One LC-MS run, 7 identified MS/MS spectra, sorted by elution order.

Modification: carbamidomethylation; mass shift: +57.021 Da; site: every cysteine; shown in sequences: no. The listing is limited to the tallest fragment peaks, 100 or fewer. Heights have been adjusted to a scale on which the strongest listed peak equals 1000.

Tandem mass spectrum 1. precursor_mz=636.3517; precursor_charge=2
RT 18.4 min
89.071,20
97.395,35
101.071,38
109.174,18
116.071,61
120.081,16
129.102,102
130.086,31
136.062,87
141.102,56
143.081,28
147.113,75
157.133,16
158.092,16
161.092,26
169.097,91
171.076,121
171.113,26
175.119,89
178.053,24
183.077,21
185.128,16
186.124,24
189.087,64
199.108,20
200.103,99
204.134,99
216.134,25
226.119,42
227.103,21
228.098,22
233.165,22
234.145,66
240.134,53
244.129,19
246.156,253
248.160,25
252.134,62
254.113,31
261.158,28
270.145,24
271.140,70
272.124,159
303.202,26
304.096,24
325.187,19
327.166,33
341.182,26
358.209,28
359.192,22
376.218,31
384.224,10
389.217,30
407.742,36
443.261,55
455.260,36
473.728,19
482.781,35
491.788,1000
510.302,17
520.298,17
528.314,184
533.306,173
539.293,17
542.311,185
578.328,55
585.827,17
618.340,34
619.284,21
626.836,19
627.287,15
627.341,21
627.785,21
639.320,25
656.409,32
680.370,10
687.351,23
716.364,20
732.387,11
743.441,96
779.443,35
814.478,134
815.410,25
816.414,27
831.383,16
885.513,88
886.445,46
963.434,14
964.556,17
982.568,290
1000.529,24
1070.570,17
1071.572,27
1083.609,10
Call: TSTPAASKPGAVGK (confident, 99%)
Elemental formula: C54H94N16O19; Source protein: ATP synthase subunit beta (PLOB_00007188, A0ABN8QMF7); Taxon: Porites lobata
Ions assigned: 147.113 [y1] | 204.134 [y2] | 303.202 [y3] | 528.314 [y6] | 656.409 [y7] | 743.441 [y8] | 814.478 [y9] | 407.742 [y9++] | 885.513 [y10] | 443.261 [y10++] | 982.568 [y11] | 491.788 [y11++] | 1083.609 [y12] | 542.311 [y12++] | 585.827 [y13++] | 189.087 [b2] | 129.102 [y1-H2O] | 130.086 [y1-NH3] | 186.124 [y2-H2O] | 964.556 [y11-H2O] | 482.781 [y11-H2O++] | 533.306 [y12-H2O++] | 171.076 [b2-H2O] | 272.124 [b3-H2O] | 161.092 [a2] | 627.341 [parent-H2O++] | 141.102 [internal PA-CO] | 143.081 [internal AA] | 169.097 [internal PA] | 171.113 [internal AV] | 199.108 [internal TP] | 216.134 [internal SK] | 226.119 [internal PGA] | 240.134 [internal PAA] | 252.134 [internal TPA-H2O] | 270.145 [internal TPA] | 325.187 [internal PGAV] | 327.166 [internal PAAS] | 341.182 [internal TPAA] | 358.209 [internal AASK] | 384.224 [internal ASKP] | 455.260 [internal PAASK]

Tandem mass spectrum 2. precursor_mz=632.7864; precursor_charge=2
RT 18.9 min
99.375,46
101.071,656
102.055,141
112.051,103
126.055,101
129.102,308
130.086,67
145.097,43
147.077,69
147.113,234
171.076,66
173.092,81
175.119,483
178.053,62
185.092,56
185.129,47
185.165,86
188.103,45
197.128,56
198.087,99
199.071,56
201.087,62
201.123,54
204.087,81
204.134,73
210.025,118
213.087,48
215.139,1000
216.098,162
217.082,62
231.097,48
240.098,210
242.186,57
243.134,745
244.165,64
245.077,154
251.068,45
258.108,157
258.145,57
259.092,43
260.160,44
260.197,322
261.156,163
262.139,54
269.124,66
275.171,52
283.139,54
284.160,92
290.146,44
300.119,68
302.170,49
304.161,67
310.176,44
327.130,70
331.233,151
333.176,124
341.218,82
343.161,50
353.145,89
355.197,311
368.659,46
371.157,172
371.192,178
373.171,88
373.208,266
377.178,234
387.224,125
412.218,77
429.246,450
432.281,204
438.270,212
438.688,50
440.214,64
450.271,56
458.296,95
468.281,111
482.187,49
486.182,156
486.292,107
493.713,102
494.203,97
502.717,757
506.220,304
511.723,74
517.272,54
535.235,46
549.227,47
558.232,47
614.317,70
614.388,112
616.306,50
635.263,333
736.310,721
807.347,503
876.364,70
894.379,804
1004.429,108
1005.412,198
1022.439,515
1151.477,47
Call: LEQSATEESDR (confident, 99%)
Elemental formula: C49H81N15O24; Source protein: ADP-ribosylhydrolase ARH3 (PLOB_00002606, A0ABN8N969); Taxon: Porites lobata
Ions assigned: 175.119 [y1] | 290.146 [y2] | 377.178 [y3] | 506.220 [y4] | 635.263 [y5] | 736.310 [y6] | 368.659 [y6++] | 807.347 [y7] | 894.379 [y8] | 1022.439 [y9] | 511.723 [y9++] | 1151.477 [y10] | 243.134 [b2] | 371.192 [b3] | 876.364 [y8-H2O] | 438.688 [y8-H2O++] | 1004.429 [y9-H2O] | 1005.412 [y9-NH3] | 502.717 [y9-H2O++] | 440.214 [b4-H2O] | 215.139 [a2] | 145.097 [internal AT-CO] | 173.092 [internal AT] | 188.103 [internal QS-CO] | 198.087 [internal QS-H2O] | 199.071 [internal ES-H2O] | 213.087 [internal TE-H2O] | 216.098 [internal QS] | 217.082 [internal ES] | 231.097 [internal TE] | 240.098 [internal EQ-H2O] | 258.108 [internal EQ] | 259.092 [internal EE] | 101.071 [imm. Q] | 102.055 [imm. E]

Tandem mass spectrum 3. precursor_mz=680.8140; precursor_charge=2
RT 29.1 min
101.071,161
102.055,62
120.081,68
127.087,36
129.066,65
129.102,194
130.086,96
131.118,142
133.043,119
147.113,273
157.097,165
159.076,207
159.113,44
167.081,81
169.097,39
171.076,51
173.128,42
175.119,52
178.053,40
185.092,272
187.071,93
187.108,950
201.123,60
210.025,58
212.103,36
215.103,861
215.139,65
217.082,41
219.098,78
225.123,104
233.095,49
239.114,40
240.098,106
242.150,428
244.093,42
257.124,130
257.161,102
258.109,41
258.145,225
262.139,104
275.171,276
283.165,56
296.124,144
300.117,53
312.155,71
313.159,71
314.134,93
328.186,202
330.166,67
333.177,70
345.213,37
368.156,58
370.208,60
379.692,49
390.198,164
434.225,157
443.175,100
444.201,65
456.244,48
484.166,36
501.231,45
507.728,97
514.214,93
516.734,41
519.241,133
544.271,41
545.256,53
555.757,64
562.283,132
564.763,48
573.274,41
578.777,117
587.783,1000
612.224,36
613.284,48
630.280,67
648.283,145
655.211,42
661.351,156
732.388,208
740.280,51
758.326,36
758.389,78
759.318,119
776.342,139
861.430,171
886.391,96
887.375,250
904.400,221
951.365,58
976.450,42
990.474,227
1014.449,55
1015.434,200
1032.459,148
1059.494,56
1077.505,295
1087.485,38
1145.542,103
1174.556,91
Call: DAPSEEAVQTADK (confident, 99%)
Elemental formula: C55H89N15O25; Source protein: Prefoldin subunit 2 (PLOB_00012853, A0ABN8QYX6); Taxon: Porites lobata
Ions assigned: 147.113 [y1] | 262.139 [y2] | 333.177 [y3] | 434.225 [y4] | 562.283 [y5] | 661.351 [y6] | 732.388 [y7] | 861.430 [y8] | 990.474 [y9] | 1077.505 [y10] | 1174.556 [y11] | 587.783 [y11++] | 187.071 [b2] | 129.102 [y1-H2O] | 130.086 [y1-NH3] | 544.271 [y5-H2O] | 545.256 [y5-NH3] | 1059.494 [y10-H2O] | 578.777 [y11-H2O++] | 159.076 [a2] | 296.124 [internal PSE-H2O] | 314.134 [internal PSE] | 443.175 [internal PSEE] | 514.214 [internal PSEEA] | 613.284 [internal PSEEAV] | 101.071 [imm. Q] | 102.055 [imm. E]
Probable co-eluting peptide: DVLQQQEEDQK [z=2] - 215.103 [b2] | 275.171 [y2] | 328.186 [b3] | 390.198 [y3] | 456.244 [b4] | 519.241 [y4] | 648.283 [y5] | 776.342 [y6] | 904.400 [y7] | 1032.459 [y8] | 1145.542 [y9]

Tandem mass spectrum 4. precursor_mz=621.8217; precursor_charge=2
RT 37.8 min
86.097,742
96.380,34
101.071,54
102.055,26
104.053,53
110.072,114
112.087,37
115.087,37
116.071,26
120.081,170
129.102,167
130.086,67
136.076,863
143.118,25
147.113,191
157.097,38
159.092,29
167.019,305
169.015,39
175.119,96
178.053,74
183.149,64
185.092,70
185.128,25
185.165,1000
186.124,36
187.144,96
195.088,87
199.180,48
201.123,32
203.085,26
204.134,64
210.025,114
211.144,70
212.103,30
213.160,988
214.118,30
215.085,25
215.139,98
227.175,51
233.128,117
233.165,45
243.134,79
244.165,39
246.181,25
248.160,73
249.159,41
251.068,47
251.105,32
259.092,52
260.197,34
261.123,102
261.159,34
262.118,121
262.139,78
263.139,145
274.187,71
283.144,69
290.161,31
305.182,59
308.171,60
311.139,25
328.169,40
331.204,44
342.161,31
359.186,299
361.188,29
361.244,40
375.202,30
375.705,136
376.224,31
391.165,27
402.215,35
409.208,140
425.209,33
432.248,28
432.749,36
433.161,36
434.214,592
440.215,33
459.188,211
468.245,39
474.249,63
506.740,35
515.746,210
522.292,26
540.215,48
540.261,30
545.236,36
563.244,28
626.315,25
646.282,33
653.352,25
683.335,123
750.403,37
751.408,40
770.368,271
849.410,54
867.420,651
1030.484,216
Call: VIYPSGGTYTGK (confident, 99%)
Elemental formula: C57H87N13O18; Source protein: VWFA domain-containing protein (PLOB_00010130, A0ABN8QS67); Taxon: Porites lobata
Ions assigned: 147.113 [y1] | 204.134 [y2] | 305.182 [y3] | 468.245 [y4] | 626.315 [y6] | 683.335 [y7] | 770.368 [y8] | 867.420 [y9] | 434.214 [y9++] | 1030.484 [y10] | 515.746 [y10++] | 213.160 [b2] | 376.224 [b3] | 129.102 [y1-H2O] | 130.086 [y1-NH3] | 186.124 [y2-H2O] | 849.410 [y9-H2O] | 425.209 [y9-H2O++] | 506.740 [y10-H2O++] | 185.165 [a2] | 157.097 [internal PS-CO] | 185.092 [internal PS] | 233.128 [internal YP-CO] | 261.123 [internal YP] | 563.244 [internal PSGGTY] | 86.097 [imm. L/I] | 136.076 [imm. Y]

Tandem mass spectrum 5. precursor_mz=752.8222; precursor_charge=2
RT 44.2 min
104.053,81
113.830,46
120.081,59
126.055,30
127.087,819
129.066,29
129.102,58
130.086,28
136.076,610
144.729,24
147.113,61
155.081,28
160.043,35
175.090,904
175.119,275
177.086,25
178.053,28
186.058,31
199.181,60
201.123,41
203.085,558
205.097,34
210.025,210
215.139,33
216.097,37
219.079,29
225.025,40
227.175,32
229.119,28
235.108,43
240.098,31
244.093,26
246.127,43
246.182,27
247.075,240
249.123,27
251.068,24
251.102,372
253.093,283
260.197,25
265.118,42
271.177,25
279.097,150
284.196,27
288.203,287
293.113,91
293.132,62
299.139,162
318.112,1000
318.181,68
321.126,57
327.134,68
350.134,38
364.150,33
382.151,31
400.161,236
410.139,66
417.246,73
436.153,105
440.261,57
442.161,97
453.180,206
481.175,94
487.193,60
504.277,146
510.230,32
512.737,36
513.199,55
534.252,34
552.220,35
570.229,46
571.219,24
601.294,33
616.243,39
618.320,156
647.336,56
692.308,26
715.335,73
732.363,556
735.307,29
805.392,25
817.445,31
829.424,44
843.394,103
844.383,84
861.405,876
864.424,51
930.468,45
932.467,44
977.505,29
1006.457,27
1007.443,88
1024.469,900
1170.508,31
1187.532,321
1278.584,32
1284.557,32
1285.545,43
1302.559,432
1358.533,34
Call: AMDYYENNSELR (confident, 99%)
Elemental formula: C63H93N17O24S; Source protein: Alpha-1,4 glucan phosphorylase (PLOB_00020549, A0ABN8NJC0); Taxon: Porites lobata
Ions assigned: 175.119 [y1] | 288.203 [y2] | 417.246 [y3] | 504.277 [y4] | 618.320 [y5] | 732.363 [y6] | 861.405 [y7] | 1024.469 [y8] | 512.737 [y8++] | 1187.532 [y9] | 1302.559 [y10] | 203.085 [b2] | 318.112 [b3] | 481.175 [b4] | 271.177 [y2-NH3] | 601.294 [y5-NH3] | 715.335 [y6-NH3] | 843.394 [y7-H2O] | 844.383 [y7-NH3] | 1006.457 [y8-H2O] | 1007.443 [y8-NH3] | 1170.508 [y9-NH3] | 1284.557 [y10-H2O] | 175.090 [a2] | 453.180 [a4] | 216.097 [internal EN-CO] | 219.079 [internal MD-CO] | 244.093 [internal EN] | 247.075 [internal MD] | 251.102 [internal DY-CO] | 265.118 [internal YE-CO] | 279.097 [internal DY] | 293.113 [internal YE] | 299.139 [internal YY-CO] | 327.134 [internal YY] | 410.139 [internal MDY] | 442.161 [internal DYY] | 104.053 [imm. M] | 136.076 [imm. Y]

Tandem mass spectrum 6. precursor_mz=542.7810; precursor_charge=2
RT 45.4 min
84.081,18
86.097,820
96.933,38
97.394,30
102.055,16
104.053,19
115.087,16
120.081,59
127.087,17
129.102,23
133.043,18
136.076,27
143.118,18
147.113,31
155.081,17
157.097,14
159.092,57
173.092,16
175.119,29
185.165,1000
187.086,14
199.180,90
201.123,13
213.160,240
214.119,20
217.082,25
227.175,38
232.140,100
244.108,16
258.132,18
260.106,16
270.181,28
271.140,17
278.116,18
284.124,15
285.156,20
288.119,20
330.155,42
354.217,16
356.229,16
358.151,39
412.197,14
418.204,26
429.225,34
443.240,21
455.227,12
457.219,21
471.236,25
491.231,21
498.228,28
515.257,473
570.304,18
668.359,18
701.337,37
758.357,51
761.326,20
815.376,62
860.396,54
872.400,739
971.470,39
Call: LVGGGWPGEGR (confident, 99%)
Elemental formula: C48H73N15O14; Source protein: Deleted in malignant brain tumors 1 protein (PLOB_00031346, A0ABN8MWW4); Taxon: Porites lobata
Ions assigned: 175.119 [y1] | 232.140 [y2] | 418.204 [y4] | 515.257 [y5] | 258.132 [y5++] | 701.337 [y6] | 758.357 [y7] | 815.376 [y8] | 872.400 [y9] | 971.470 [y10] | 213.160 [b2] | 270.181 [b3] | 570.304 [b6] | 498.228 [y5-NH3] | 185.165 [a2] | 127.087 [internal PG-CO] | 129.102 [internal VG-CO] | 155.081 [internal PG] | 157.097 [internal VG] | 214.119 [internal VGG] | 244.108 [internal GW] | 271.140 [internal VGGG] | 284.124 [internal PGE] | 358.151 [internal GGGW] | 86.097 [imm. L/I] | 102.055 [imm. E] | 159.092 [imm. W]

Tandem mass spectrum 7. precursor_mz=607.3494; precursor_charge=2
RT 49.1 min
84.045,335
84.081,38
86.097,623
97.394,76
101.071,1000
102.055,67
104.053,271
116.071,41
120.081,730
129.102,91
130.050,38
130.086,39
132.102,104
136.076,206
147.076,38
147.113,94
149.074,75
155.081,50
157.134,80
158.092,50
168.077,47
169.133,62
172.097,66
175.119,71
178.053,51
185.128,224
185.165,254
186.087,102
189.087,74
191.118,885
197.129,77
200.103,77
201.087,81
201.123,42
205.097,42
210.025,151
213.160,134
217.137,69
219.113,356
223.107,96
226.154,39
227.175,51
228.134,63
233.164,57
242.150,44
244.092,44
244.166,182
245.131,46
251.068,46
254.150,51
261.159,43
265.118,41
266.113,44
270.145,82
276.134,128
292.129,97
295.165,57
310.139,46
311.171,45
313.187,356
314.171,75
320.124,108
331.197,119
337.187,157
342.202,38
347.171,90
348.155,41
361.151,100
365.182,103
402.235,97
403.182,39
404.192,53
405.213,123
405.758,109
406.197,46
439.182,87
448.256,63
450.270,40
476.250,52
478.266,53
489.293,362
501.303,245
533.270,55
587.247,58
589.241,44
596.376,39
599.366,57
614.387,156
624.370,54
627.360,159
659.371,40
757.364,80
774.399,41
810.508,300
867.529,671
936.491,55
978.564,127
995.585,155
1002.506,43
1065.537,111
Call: AFQGPVIVASPK (confident, 99%)
Elemental formula: C57H92N14O15; Source protein: Succinate--CoA ligase [GDP-forming] subunit beta, mitochondrial (PLOB_00048420, A0ABN8PV61); Taxon: Porites lobata
Ions assigned: 147.113 [y1] | 244.166 [y2] | 331.197 [y3] | 402.235 [y4] | 501.303 [y5] | 614.387 [y6] | 810.508 [y8] | 405.758 [y8++] | 867.529 [y9] | 995.585 [y10] | 219.113 [b2] | 347.171 [b3] | 404.192 [b4] | 129.102 [y1-H2O] | 130.086 [y1-NH3] | 226.154 [y2-H2O] | 313.187 [y3-H2O] | 314.171 [y3-NH3] | 596.376 [y6-H2O] | 978.564 [y10-NH3] | 489.293 [y10-H2O++] | 191.118 [a2] | 155.081 [internal GP] | 158.092 [internal QG-CO] | 169.133 [internal PV-CO] | 185.165 [internal VI-CO] | 186.087 [internal QG] | 197.129 [internal PV] | 213.160 [internal VI] | 254.150 [internal GPV] | 276.134 [internal FQ] | 84.045 [imm. Q-NH3] | 84.081 [imm. K-NH3] | 86.097 [imm. L/I] | 101.071 [imm. Q] | 120.081 [imm. F]

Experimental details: The biological source of the sample is Porites lobata. Sample conditions: material: coral fragment; extract: host S9 post-mitochondrial protein fraction, tryptic digest. Proteins were proteolysed with trypsin. MS/MS on Q Exactive, fragmentation by HCD.